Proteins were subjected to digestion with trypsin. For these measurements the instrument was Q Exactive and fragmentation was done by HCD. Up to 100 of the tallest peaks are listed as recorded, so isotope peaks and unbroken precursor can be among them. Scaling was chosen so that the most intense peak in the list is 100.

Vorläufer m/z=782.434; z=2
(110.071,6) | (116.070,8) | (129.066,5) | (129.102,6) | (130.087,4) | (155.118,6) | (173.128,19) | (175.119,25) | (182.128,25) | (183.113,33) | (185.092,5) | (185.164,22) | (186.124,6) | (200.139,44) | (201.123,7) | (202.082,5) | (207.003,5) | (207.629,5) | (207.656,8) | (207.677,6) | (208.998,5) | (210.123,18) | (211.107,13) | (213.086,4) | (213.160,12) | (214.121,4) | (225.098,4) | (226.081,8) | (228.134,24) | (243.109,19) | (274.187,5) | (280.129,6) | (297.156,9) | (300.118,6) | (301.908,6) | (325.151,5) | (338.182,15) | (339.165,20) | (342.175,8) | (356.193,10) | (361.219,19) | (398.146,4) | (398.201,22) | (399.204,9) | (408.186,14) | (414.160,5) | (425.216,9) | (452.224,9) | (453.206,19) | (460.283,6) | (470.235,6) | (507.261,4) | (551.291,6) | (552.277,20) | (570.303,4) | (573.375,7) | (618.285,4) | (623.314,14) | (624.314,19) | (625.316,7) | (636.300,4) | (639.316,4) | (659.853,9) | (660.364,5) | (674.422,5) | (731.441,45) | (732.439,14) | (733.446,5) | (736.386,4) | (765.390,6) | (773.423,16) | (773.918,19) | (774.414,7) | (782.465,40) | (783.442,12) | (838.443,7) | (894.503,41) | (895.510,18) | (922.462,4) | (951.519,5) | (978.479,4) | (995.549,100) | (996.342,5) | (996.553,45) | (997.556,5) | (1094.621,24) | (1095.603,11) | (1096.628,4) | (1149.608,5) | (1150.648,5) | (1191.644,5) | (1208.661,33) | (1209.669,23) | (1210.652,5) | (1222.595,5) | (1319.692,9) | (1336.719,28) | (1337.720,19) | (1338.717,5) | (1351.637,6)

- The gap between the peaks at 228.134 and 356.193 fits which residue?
  The gap comes to 128.059. The residue that fits is glutamine (Q), residue mass 128.059.

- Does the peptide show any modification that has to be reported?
  No.

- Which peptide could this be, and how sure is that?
  1) QVQNVTYGTLVSVR: probable

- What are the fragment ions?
  175.12 y1 +R
274.19 y2 +V
361.22 y3 +S
460.28 y4 +V
573.38 y5 +L
674.42 y6 +T
731.44 y7 +G
894.50 y8 +Y
995.55 y9 +T
1094.62 y10 +V
1208.66 y11 +N
1336.72 y12 +Q
228.13 b2 +QV
356.19 b3 +Q
470.24 b4 +N
1191.64 y11-NH3
1319.69 y12-NH3
659.85 y12-H2O++
210.12 b2-H2O
211.11 b2-NH3
338.18 b3-H2O
339.17 b3-NH3
452.22 b4-H2O
453.21 b4-NH3
551.29 b5-H2O
552.28 b5-NH3
200.14 a2
773.42 precursor-H2O++
773.92 precursor-NH3++
173.13 int(VT-CO)
183.11 int(VT-H2O)
185.16 int(LV-CO)
201.12 int(VT)
213.16 int(LV)
243.11 int(QN)
342.18 int(VQN)
732.44 y7 isotope
733.45 y7 2nd isotope
774.41 precursor-NH3++ isotope
895.51 y8 isotope
996.55 y9 isotope
997.56 y9 2nd isotope
1209.67 y11 isotope
1337.72 y12 isotope
1338.72 y12 2nd isotope